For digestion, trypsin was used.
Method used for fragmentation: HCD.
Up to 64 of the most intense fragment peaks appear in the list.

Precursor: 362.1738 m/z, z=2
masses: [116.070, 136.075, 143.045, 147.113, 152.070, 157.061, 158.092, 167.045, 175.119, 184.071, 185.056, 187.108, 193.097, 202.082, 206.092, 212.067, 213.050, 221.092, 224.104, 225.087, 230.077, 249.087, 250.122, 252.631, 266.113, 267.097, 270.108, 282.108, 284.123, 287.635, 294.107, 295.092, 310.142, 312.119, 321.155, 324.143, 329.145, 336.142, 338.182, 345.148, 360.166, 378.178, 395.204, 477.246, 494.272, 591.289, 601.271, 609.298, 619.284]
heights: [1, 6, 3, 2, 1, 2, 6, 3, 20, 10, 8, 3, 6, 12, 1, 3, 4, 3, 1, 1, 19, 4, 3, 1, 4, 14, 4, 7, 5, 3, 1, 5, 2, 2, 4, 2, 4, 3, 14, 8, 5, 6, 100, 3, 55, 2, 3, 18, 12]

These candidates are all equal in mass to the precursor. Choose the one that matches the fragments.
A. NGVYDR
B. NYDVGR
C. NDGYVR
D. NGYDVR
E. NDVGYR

Option E, NDVGYR.

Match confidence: very strong
Matched peaks:
- imm. Y, 136.075
- y1-NH3+, 158.092
- y1+, 175.119
- internal-GY-CO, 193.097
- a2+, 202.082
- b2-H2O+, 212.067
- b2-NH3+, 213.050
- internal-GY, 221.092
- b2+, 230.077
- b3-NH3+, 312.119
- y2-NH3+, 321.155
- b3+, 329.145
- y2+, 338.182
- y3-NH3+, 378.178
- y3+, 395.204
- y4-NH3+, 477.246
- y4+, 494.272
- y5-H2O+, 591.289
- y5+, 609.298